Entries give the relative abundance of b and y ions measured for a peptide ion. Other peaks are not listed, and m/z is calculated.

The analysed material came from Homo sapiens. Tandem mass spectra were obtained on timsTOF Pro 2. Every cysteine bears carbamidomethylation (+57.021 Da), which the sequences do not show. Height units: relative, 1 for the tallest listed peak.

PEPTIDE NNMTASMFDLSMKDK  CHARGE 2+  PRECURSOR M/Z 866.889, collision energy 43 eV
229.093 / 0.834 b2
262.140 / 0.766 y2
360.134 / 0.448 b3
390.235 / 0.814 y3
461.181 / 0.855 b4
521.275 / 0.642 y4
608.307 / 0.876 y5
619.250 / 0.593 b6
721.391 / 1.000 y6
836.418 / 0.697 y7
983.487 / 0.642 y8
1114.527 / 0.414 y9
1201.559 / 0.759 y10
1272.596 / 0.510 y11
1373.644 / 0.662 y12
1504.684 / 0.179 y13

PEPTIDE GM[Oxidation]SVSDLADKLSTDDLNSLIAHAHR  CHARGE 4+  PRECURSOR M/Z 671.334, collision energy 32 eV
292.096 / 0.517 b3
383.215 / 0.512 y3
452.759 / 1.000 y8++
509.781 / 0.633 y9++
566.323 / 0.768 y10++
591.311 / 0.382 y5
661.319 / 0.401 b13++
775.390 / 0.502 y14++
904.511 / 0.575 y8
1020.467 / 0.464 b10
1046.509 / 0.304 b20++
1146.583 / 0.633 y21++

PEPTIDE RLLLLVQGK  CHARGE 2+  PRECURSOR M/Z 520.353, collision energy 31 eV
383.277 / 0.569 b3
496.361 / 0.259 b4
544.345 / 0.255 y5
609.445 / 0.393 b5
708.513 / 1.000 b6
770.513 / 0.094 y7
836.572 / 0.206 b7
893.593 / 0.330 b8

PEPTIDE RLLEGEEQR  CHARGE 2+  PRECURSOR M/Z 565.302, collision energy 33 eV
303.178 / 0.544 y2
383.277 / 0.809 b3
432.220 / 0.387 y3
512.319 / 0.766 b4
569.341 / 0.418 b5
618.284 / 0.291 y5
698.383 / 0.755 b6
747.327 / 0.628 y6
827.426 / 1.000 b7
860.411 / 0.556 y7
955.484 / 0.628 b8
973.495 / 0.678 y8

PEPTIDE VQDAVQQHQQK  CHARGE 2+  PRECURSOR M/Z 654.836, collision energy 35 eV
343.161 / 0.542 b3
403.230 / 0.580 y3
414.198 / 1.000 b4
540.289 / 0.348 y4
668.347 / 0.773 y5
796.406 / 0.321 y6
895.474 / 0.381 y7
966.512 / 0.530 y8
1081.538 / 0.608 y9
1162.560 / 0.674 b10

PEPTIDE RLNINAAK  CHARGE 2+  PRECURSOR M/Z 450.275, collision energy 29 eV
384.235 / 0.494 b3
403.230 / 0.295 y4
497.319 / 0.481 b4
611.362 / 1.000 b5
630.357 / 0.329 y6
682.399 / 0.498 b6
753.437 / 0.435 b7

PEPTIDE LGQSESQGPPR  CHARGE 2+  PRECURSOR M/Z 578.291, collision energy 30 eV
272.172 / 0.854 y2
299.171 / 0.713 b3
369.224 / 0.667 y3
426.246 / 0.540 y4
515.246 / 0.639 b5
554.305 / 0.385 y5
641.337 / 0.530 y6
730.337 / 0.423 b7
770.379 / 0.507 y7
787.358 / 0.756 b8
857.411 / 0.887 y8
985.470 / 0.507 y9
1042.491 / 1.000 y10

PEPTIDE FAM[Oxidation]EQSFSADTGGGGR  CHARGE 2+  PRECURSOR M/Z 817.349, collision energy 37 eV
623.249 / 1.000 b5
690.317 / 0.785 y8
777.349 / 0.965 y9
924.417 / 0.086 y10
1268.550 / 0.776 y13

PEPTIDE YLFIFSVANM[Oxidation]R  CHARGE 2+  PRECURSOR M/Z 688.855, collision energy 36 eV
277.155 / 0.464 b2
424.223 / 0.400 b3
507.234 / 0.604 y4
537.307 / 0.341 b4
606.303 / 0.482 y5
693.335 / 1.000 y6
840.403 / 0.518 y7
953.487 / 0.532 y8
1100.556 / 0.477 y9
1213.640 / 0.286 y10